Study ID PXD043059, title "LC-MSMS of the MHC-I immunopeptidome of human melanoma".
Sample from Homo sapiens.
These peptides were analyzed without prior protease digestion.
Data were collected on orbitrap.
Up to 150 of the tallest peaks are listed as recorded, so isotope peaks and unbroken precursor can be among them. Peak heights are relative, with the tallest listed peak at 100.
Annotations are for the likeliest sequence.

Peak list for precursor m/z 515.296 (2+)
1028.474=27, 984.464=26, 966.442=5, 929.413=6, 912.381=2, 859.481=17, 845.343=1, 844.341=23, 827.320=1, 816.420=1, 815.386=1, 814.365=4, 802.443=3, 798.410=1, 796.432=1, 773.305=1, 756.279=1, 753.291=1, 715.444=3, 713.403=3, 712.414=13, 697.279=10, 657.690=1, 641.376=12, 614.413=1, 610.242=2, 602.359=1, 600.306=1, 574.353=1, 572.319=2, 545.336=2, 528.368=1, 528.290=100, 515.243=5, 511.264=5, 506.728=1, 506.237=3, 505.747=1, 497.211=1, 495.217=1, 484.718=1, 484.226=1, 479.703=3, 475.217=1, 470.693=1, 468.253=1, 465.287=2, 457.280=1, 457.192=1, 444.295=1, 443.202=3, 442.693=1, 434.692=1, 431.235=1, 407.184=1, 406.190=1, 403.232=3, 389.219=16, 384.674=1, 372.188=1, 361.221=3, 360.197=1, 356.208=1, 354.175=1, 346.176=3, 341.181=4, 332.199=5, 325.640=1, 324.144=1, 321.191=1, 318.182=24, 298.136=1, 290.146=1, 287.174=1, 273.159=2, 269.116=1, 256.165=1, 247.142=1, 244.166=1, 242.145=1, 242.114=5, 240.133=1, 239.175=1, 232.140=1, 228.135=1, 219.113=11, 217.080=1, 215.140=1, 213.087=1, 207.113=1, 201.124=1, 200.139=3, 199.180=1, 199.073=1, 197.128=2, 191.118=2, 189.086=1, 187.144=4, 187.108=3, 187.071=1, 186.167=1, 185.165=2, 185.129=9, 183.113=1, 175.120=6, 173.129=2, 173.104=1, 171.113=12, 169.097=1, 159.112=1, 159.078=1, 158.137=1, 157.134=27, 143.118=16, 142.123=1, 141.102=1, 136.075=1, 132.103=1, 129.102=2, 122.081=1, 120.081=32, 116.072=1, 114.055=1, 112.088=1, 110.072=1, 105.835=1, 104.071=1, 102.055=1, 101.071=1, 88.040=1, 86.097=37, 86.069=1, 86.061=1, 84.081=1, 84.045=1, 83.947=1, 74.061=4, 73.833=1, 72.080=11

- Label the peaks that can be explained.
  175.120 y1 +R; 360.197 y3 +AN; 431.235 y4 +A; 528.290 y5 +P; 641.376 y6 +I; 321.191 y6++; 712.414 y7 +A; 859.481 y8 +F; 171.113 b2 +AV; 318.182 b3 +F; 389.219 b4 +A; 511.264 y5-NH3; 143.118 a2; 141.102 PA-CO internal; 157.134 AI-CO internal; 169.097 PA internal; 185.129 AI internal; 191.118 FA-CO internal; 219.113 FA internal; 240.133 PAA internal; 332.199 FAI internal; 354.175 PAAN internal; 72.080 imm V; 86.097 imm L/I; 112.088 imm R-NH3; 120.081 imm F; 158.137 AI-CO internal isotope

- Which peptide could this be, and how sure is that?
  AVFAIPAANR (confidence 0.99)